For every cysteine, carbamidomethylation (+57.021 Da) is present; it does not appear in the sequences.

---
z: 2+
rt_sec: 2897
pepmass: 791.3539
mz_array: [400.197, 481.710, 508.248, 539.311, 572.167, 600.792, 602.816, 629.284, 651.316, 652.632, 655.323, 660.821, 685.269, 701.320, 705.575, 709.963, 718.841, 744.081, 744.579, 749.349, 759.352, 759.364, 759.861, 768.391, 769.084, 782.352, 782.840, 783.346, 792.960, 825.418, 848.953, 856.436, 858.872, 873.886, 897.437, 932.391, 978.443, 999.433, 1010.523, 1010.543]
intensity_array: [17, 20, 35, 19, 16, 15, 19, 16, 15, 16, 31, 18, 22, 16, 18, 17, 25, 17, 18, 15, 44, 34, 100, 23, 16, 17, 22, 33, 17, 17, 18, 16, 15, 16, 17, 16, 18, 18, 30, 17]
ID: M[+15.9949]DDGHLEIFEGFR
ID confidence: 99%
Alternative assignments: nothing close
Modifications: oxidation on M1; Calculated monoisotopic mass: 1580.6929 Da; Source protein: Glutamate dehydrogenase (NEF87_004432, A0ABY6HZ48); Residues: 47-59; Species: Candidatus Lokiarchaeum; Measured neutral mass: 1580.693 Da
Fragment ions:
508.248 y4
572.167 b5
602.816 y10^2
651.316 y11-H2O^2
655.323 y5
685.269 b6
759.352 prec-CH4SO^2
768.391 y6
782.352 prec-H2O^2
782.840 prec-NH3^2
783.346 prec-NH3^2 13C
897.437 y7
1010.523 y8

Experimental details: Sample source (organism): Candidatus Lokiarchaeum ossiferum. Conditions of this sample: material: formaldehyde-crosslinked cell lysate; treatment: IgG beads (control); extract: immunoprecipitation, on-bead digest. enzyme=trypsin. Note that the instrument was timsTOF HT.